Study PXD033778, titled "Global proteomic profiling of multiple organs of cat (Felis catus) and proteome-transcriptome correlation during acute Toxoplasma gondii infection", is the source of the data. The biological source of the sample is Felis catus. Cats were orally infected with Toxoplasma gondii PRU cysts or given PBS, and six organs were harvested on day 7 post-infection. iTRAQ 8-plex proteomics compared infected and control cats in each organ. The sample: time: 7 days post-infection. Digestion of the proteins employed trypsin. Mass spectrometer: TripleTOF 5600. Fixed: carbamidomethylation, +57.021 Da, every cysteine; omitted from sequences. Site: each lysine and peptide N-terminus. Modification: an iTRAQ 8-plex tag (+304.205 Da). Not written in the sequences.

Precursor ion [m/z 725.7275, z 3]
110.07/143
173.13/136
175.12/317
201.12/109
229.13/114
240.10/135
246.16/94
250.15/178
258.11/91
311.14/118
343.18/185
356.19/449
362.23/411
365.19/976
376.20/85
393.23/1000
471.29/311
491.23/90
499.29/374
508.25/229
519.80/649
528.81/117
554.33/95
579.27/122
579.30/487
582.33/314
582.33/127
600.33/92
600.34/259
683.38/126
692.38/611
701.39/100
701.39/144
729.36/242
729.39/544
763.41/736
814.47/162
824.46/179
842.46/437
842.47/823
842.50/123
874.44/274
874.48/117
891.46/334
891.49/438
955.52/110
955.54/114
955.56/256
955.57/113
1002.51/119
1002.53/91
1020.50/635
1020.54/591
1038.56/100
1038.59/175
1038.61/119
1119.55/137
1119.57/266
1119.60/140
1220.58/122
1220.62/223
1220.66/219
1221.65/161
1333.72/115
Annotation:
- y1, 175.12
- y2, 246.16
- y3, 393.23
- y4, 508.25
- y5, 579.30
- y6, 692.38
- y7, 763.41
- y8, 891.46
- y9, 1020.50
- y10, 1119.57
- y11, 1220.62
- y12, 1333.72
- b1, 362.23
- b2, 499.29
- b2^2, 250.15
- b3, 600.34
- b4, 729.39
- b4^2, 365.19
- b5, 842.47
- b6, 955.56
- b7^2, 528.81
- y2-17, 229.13
- y3-17, 376.20
- y4-17, 491.23
- y8-17, 874.44
- y9-18, 1002.51
- b3-18, 582.33
- b4-18^2, 356.19
- b5-18, 824.46
- b7-18, 1038.59
- b7-18^2, 519.80
- a2, 471.29
- a4, 701.39
- a5, 814.47
- int(TV-28), 173.13
- int(TV), 201.12
- int(EQ-18), 240.10
- int(EQ), 258.11
- imm(H), 110.07
Proposed sequence: GHTELLTVEQALADFAR
Estimated confidence: 0.99
Modified residues: only the fixed ones | Intensity explained: 74% | Cleavages seen: 16 of 16 | From protein: Dipeptidyl peptidase 7 (DPP7, A0ABI7YSY0) | Position in protein: 129-145 | Species: Felis catus | Neutral mass: 2174.161 Da | Residues the ladder does not order: none